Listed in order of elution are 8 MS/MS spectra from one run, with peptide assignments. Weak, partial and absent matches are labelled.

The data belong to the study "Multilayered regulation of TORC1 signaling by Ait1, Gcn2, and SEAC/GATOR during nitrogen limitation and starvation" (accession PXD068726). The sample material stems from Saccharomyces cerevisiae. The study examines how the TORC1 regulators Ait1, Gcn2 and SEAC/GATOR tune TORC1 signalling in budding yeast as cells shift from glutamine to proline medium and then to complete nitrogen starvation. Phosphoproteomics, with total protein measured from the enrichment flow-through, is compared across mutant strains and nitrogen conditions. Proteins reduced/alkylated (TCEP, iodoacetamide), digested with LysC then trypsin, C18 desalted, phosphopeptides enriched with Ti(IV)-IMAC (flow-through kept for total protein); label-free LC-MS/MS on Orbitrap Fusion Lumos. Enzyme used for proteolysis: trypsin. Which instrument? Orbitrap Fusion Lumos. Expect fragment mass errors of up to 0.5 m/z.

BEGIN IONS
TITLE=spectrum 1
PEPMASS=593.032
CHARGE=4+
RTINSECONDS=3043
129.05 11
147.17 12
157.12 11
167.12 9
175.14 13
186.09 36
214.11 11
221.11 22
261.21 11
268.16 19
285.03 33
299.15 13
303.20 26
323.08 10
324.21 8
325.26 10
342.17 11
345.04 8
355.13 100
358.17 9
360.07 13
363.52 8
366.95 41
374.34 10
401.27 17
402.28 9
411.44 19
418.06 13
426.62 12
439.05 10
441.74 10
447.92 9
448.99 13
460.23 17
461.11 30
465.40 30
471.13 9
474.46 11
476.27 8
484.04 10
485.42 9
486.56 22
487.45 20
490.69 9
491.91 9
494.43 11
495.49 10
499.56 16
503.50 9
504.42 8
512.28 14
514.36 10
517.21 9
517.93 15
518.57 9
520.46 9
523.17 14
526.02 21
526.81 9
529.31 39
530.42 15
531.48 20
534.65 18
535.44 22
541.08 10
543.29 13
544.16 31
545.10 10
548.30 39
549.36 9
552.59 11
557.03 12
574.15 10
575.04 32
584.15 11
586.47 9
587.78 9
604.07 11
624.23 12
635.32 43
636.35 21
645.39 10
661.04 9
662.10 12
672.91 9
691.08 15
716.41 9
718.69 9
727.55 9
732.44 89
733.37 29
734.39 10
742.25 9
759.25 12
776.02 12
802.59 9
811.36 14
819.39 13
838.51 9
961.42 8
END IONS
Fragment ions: 157.12 (y1-H2O) | 175.14 (y1) | 268.16 (b2-NH3) | 303.20 (y3) | 366.95 (y8^2+) | 374.34 (b6^2+ or y4) | 517.93 (b9^2+ or b16^3+) | 548.30 (y6) | 549.36 (y6 iso1) | 635.32 (y7) | 636.35 (y7 iso1) | 662.10 (b13^2+) | 732.44 (y8) | 733.37 (y8 iso1) | 776.02 (b16^2+) | 819.39 (y9)
Call: KRPTS[+79.9663]PSISGSGSGGNSPSSSAGAR
Estimated probability: 0.60
Alternatives: KRPTSPS[+79.9663]ISGSGSGGNSPSSSAGAR [0.10]; KRPT[+79.9663]SPSISGSGSGGNSPSSSAGAR [0.10]; KRPTSPSIS[+79.9663]GSGSGGNSPSSSAGAR [0.05]
The fragments leave the site open.
Protein match: Serine/threonine-protein kinase PTK2/STK2 (PTK2, P47116) | Location: 53-77 | Organism: Saccharomyces cerevisiae

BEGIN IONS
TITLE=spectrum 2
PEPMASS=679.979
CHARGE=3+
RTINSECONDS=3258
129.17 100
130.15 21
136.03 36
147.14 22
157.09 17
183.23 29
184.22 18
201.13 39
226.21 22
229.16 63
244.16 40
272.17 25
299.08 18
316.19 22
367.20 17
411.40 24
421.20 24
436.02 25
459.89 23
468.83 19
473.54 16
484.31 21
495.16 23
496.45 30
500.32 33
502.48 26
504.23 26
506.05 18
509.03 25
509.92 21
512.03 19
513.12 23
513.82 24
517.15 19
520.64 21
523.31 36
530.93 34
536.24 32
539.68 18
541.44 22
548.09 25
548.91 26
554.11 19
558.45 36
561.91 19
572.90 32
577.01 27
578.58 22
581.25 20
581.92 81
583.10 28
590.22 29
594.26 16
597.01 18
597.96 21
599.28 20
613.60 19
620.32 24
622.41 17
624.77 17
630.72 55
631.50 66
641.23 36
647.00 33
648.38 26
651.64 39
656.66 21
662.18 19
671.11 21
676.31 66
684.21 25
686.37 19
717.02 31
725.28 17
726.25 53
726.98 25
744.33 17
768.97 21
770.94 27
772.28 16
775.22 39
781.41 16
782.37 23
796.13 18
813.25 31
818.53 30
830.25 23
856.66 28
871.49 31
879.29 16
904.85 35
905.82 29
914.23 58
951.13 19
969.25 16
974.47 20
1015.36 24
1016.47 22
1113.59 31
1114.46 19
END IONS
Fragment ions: 129.17 (y1-H2O) | 147.14 (y1) | 201.13 (a2) | 229.16 (b2) | 244.16 (y2) | 316.19 (b3) | 509.03 (y9^2+) | 512.03 (b10^2+) | 631.50 (b18^3+) | 726.25 (y13^2+) | 775.22 (y14^2+) | 781.41 (y8-H3PO4) | 782.37 (y7) | 818.53 (y15^2+) | 879.29 (y8) | 1113.59 (y10) | 1114.46 (y10 iso1)
Call: LDSSSPNSHPHPSGLNS[+79.9663]PK
Estimated probability: 0.98
Modifications: phosphorylation on S17 | Protein match: Ingression protein 1 (INN1, P53901) | Location: 360-378 | Organism: Saccharomyces cerevisiae

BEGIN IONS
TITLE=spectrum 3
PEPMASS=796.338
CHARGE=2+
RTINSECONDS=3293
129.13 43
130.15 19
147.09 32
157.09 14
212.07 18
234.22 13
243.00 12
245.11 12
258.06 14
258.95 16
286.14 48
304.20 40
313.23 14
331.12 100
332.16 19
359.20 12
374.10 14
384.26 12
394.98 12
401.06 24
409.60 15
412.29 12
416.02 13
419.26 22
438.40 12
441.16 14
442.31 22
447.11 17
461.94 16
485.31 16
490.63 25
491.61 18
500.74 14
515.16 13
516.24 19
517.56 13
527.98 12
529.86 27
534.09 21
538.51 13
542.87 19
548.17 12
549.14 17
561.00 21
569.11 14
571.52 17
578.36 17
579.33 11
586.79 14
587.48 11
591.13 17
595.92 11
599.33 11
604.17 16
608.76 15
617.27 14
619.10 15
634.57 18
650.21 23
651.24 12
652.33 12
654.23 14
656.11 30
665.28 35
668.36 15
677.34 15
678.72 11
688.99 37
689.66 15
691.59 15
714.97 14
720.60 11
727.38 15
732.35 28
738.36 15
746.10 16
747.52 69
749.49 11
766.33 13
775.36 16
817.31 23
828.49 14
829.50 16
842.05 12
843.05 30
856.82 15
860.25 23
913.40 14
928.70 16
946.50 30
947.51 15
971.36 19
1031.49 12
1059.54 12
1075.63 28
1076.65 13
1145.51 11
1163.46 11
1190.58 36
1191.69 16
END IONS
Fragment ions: 129.13 (y1-H2O) | 147.09 (y1) | 157.09 (b2-H3PO4) | 234.22 (y2) | 304.20 (b3-H3PO4) | 331.12 (y3) | 374.10 (a3) | 419.26 (b4-H3PO4) | 538.51 (y9^2+) | 548.17 (b5-H3PO4) | 587.48 (y5) | 595.92 (y10^2+) | 677.34 (b6-H3PO4) | 747.52 (prec-H3PO4^2+) | 775.36 (b6) | 817.31 (y7) | 946.50 (y8) | 947.51 (y8 iso1) | 1075.63 (y9) | 1076.65 (y9 iso1) | 1163.46 (b10-H3PO4) | 1190.58 (y10) | 1191.69 (y10 iso1)
Call: S[+79.9663]SFDEEETKQPSK
Estimated probability: 0.60
Alternatives: SS[+79.9663]FDEEETKQPSK [0.40]
The fragments leave the site open.
Protein match: BEM1-interacting protein 1 (BOI1, P38041) | Location: 544-556 | Organism: Saccharomyces cerevisiae

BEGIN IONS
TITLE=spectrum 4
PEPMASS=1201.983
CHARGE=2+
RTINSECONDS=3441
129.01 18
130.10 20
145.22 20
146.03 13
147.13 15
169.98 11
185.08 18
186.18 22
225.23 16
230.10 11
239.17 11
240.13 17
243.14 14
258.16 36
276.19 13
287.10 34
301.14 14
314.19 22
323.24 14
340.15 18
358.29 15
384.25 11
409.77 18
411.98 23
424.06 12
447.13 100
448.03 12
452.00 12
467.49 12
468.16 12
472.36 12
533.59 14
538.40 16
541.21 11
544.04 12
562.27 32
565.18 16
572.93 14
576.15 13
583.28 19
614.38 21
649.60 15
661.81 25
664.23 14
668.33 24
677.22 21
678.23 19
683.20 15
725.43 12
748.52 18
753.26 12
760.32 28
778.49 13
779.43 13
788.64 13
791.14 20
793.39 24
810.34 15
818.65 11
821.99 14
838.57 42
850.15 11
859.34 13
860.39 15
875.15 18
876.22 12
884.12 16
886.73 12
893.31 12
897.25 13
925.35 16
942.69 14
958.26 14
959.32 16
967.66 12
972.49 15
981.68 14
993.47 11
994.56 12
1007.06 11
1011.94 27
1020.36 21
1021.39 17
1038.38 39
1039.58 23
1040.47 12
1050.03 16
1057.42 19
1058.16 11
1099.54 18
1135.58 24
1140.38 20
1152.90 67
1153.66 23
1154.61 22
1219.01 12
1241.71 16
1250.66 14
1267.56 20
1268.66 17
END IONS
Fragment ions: 145.22 (a2) | 147.13 (y1) | 258.16 (y2-H2O) | 276.19 (y2) | 287.10 (b3) | 340.15 (b4-H2O) | 358.29 (b4) | 447.13 (y4) | 448.03 (y4 iso1) | 472.36 (b5) | 562.27 (y5) | 583.28 (b6-NH3) | 677.22 (y6) | 760.32 (y7-H3PO4) | 810.34 (a8) | 838.57 (b8) | 925.35 (b9) | 1038.38 (y9-H3PO4) | 1135.58 (b11-NH3) | 1152.90 (prec-H3PO4^2+) | 1267.56 (b12) | 1268.66 (b12 iso1)
Call: TANANQTHSNIDYDT[+79.9663]DDGNEK
Estimated probability: 0.95
Modifications: phosphorylation on T15 | Protein match: Bud site selection protein 22 (BUD22, Q04347) | Location: 243-263 | Organism: Saccharomyces cerevisiae

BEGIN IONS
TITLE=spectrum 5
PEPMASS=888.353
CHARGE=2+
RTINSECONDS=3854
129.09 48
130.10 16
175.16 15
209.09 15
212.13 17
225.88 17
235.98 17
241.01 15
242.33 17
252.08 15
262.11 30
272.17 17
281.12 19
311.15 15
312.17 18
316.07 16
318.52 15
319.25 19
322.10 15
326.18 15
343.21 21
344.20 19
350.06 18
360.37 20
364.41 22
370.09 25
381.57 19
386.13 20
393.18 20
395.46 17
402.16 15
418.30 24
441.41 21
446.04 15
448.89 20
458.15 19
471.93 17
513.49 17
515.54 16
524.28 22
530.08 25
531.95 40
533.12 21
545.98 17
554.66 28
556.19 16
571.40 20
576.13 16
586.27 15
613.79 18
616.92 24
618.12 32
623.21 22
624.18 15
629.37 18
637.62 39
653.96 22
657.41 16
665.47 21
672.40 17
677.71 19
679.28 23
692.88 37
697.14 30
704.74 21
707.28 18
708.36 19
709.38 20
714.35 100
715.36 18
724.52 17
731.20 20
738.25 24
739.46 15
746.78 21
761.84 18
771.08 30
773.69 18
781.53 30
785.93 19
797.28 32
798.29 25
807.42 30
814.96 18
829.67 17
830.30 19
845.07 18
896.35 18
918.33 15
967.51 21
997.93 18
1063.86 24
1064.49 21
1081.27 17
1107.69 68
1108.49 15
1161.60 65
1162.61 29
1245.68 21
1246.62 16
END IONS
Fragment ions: 175.16 (y1) | 262.11 (y2) | 386.13 (b4-H2O) | 393.18 (y3) | 530.08 (y4) | 637.62 (y11-H3PO4^2+) | 714.35 (y6) | 715.36 (y6 iso1) | 797.28 (y7-H3PO4) | 896.35 (y8-H3PO4)
Call: TSQSS[+79.9663]PNVT[+79.9663]PSHMSR
Estimated probability: 0.45
Alternatives: T[+79.9663]SQSSPNVT[+79.9663]PSHMSR [0.15]; TSQS[+79.9663]SPNVT[+79.9663]PSHMSR [0.15]; TS[+79.9663]QSSPNVT[+79.9663]PSHMSR [0.10]
The fragments leave the site open.
Protein match: Transcriptional activator protein DAL81 (DAL81, P21657) | Location: 859-873 | Organism: Saccharomyces cerevisiae

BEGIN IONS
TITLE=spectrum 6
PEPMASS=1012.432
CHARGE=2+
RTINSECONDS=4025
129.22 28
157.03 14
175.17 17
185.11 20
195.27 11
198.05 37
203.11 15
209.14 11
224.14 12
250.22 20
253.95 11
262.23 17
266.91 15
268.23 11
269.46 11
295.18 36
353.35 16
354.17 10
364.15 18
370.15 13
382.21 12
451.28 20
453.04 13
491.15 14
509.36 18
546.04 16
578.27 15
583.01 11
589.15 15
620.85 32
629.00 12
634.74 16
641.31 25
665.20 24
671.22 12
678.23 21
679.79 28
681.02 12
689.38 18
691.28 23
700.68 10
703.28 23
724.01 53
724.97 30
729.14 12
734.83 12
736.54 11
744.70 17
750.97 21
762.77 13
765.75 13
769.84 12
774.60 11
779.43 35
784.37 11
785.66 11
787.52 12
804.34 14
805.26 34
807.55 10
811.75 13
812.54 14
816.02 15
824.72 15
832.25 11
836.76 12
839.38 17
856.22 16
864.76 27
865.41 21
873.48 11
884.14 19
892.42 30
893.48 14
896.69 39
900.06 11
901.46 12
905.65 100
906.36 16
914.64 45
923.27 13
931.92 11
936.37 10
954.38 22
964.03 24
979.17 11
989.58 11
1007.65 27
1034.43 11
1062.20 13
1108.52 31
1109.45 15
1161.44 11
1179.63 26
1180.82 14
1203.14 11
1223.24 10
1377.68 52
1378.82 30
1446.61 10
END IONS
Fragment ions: 175.17 (y1) | 198.05 (b2-H3PO4) | 262.23 (y2) | 295.18 (b3-H3PO4) | 382.21 (b4-H3PO4) | 491.15 (y5) | 578.27 (y6) | 665.20 (y7) | 689.38 (y14^2+) | 724.01 (y15-H3PO4^2+ or b13^2+) | 779.43 (y8) | 892.42 (y9) | 893.48 (y9 iso1) | 1034.43 (b10-H3PO4) | 1108.52 (y11) | 1109.45 (y11 iso1) | 1179.63 (y12) | 1180.82 (y12 iso1) | 1377.68 (y14) | 1378.82 (y14 iso1) | 1446.61 (b13)
Call: S[+79.9663]KPSS[+79.9663]PTATDINSSASASR
Estimated probability: 0.85
Alternatives: SKPS[+79.9663]S[+79.9663]PTATDINSSASASR [0.10]
The fragments leave the site open.
Modifications: phosphorylation on S1 and phosphorylation on S5 | Protein match: Uncharacterized protein JIP4 (JIP4, Q03361) | Location: 705-723 | Organism: Saccharomyces cerevisiae

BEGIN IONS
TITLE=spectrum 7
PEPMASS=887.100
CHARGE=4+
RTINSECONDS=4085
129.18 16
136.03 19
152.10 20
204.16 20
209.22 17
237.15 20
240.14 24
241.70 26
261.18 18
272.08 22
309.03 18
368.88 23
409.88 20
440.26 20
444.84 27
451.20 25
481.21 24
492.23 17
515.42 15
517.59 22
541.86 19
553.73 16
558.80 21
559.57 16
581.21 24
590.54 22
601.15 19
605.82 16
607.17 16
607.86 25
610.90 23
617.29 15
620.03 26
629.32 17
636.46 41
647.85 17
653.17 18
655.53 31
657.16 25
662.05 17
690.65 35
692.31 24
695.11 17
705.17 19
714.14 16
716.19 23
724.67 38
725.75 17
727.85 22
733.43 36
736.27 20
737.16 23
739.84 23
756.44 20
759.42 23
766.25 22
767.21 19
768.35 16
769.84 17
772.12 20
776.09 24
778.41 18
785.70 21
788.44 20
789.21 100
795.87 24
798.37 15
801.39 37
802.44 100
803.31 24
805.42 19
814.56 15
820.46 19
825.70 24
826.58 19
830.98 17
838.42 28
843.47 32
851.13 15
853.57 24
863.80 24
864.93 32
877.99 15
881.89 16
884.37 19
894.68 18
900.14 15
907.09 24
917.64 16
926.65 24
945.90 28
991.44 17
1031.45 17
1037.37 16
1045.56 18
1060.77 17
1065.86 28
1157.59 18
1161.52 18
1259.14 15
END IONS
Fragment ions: 209.22 (a2) | 237.15 (b2) | 481.21 (b4) | 581.21 (b10^2+) | 716.19 (y6) | 802.44 (y8-H3PO4) | 900.14 (y8) | 1161.52 (b10)
Call: HVDELDHDEATEEHENNDSDNSLPSGDDSS[+79.9663]R
Estimated probability: 0.30
Alternatives: HVDELDHDEATEEHENNDSDNSLPSGDDS[+79.9663]SR [0.30]; HVDELDHDEATEEHENNDSDNSLPS[+79.9663]GDDSSR [0.25]
The fragments leave the site open.
Protein match: ERAD-associated E3 ubiquitin-protein ligase DOA10 (SSM4, P40318) | Location: 321-351 | Organism: Saccharomyces cerevisiae

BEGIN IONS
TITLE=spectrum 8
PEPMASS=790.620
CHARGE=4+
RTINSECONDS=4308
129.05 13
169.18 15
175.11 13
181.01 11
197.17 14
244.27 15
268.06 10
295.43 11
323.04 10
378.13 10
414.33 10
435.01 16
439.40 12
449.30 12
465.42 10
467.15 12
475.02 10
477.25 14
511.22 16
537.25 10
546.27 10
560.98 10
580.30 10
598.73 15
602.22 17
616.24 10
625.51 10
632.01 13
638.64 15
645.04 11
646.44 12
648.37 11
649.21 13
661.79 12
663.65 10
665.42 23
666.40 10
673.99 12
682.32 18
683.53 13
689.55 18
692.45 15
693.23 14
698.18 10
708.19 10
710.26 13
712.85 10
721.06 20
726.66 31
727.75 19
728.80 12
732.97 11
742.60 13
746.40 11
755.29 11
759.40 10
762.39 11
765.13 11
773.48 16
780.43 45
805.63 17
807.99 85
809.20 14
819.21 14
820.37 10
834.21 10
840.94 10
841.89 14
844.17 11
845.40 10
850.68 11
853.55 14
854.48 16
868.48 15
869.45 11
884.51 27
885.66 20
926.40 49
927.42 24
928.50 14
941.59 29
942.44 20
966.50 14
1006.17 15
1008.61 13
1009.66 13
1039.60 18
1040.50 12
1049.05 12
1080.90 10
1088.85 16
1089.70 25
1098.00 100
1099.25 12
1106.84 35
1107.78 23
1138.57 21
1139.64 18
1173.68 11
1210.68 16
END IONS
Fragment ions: 129.05 (a1) | 175.11 (y1) | 244.27 (b2) | 511.22 (b5-H3PO4) | 805.63 (b15-H3PO4^2+) | 840.94 (y15^2+) | 854.48 (b15^2+) | 868.48 (b8-H3PO4) | 884.51 (y16^2+) | 966.50 (b8) | 1049.05 (y19^2+) | 1098.00 (y20^2+)
Call: RSPST[+79.9663]PIM[+15.9949]PSQNSNNSSSTSAIRPNNYR
Estimated probability: 0.55
Alternatives: RSPS[+79.9663]TPIM[+15.9949]PSQNSNNSSSTSAIRPNNYR [0.25]; RS[+79.9663]PSTPIM[+15.9949]PSQNSNNSSSTSAIRPNNYR [0.15]
The fragments leave the site open.
Protein match: Flippase kinase 1 (FPK1, P53739) | Location: 197-224 | Organism: Saccharomyces cerevisiae